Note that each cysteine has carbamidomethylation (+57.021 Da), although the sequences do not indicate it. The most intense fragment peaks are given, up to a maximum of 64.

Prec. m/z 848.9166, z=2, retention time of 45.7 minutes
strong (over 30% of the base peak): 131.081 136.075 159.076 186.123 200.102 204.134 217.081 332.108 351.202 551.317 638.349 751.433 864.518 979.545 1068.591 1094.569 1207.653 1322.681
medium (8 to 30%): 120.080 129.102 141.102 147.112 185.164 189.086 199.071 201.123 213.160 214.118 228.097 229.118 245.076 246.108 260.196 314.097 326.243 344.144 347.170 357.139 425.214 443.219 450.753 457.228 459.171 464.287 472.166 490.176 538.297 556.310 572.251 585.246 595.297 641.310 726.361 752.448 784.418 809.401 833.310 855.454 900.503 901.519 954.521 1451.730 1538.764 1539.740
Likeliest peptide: GTSEDLDDILSSIFGK
Match probability: 85%
Modifications: none | Monoisotopic mass: 1695.8203 Da | Error: -1.0 ppm | Bonds covered: 14 of 15 | Residues the ladder does not order: G1-T2
Ion assignments:
ion	m/z
F immonium	120.080
y1-18	129.102
a2	131.081
y1	147.112
b2	159.076
y2-18	186.123
TS internal	189.086
SE-18 internal	199.071
LS internal	201.123
y2	204.134
SE internal	217.081
b3-18	228.097
DL internal	229.118
ED internal	245.076
b3	246.108
SED-18 internal	314.097
SED internal	332.108
DLD internal	344.144
y3	351.202
b4-18	357.139
LDDI internal	457.228
DLDD internal	459.171
y4	464.287
b5-18	472.166
b5	490.176
y5	551.317
b6-18	585.246
y6	638.349
y13^2	726.361
y7	751.433
b8	833.310
y8	864.518
y9	979.545
y10	1094.569
y11	1207.653
y12	1322.681
y13	1451.730
y14	1538.764

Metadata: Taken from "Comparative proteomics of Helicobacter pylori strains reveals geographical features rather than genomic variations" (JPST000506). Sample conditions: organism: Helicobacter pylori. Proteolysis was carried out with trypsin.